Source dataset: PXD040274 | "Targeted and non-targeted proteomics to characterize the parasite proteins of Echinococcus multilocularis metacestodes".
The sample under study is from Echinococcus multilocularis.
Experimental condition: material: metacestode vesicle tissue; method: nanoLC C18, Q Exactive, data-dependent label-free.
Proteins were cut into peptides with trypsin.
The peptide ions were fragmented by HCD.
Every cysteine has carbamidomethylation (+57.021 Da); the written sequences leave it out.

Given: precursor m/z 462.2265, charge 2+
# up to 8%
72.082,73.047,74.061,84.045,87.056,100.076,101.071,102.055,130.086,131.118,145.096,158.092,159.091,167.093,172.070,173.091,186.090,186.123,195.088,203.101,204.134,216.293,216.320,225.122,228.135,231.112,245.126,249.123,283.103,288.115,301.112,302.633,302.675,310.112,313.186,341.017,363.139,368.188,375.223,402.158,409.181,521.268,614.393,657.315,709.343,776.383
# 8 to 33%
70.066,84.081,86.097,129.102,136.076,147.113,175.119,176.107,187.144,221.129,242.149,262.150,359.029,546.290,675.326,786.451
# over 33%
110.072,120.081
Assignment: FTEGNIDK, high, 99%
Formula: C40H62N10O15
Calculated mass: 922.4396 Da
Explained intensity: 48%
Precursor neutral mass: 922.438 Da
What each peak is: F immonium 120.081; L/I immonium 86.097; a2 221.129; y1-H2O 129.102; K-NH3 immonium 84.081; y5 546.290; y6 675.326; y1 147.113; T immonium 74.061; y1-NH3 130.086; y7 776.383; internal-EGN 301.112; b2-H2O 231.112; y6-H2O 657.315; E-H2O immonium 84.045; b2 249.123; internal-EGN-H2O 283.103; E immonium 102.055; N immonium 87.056; y3 375.223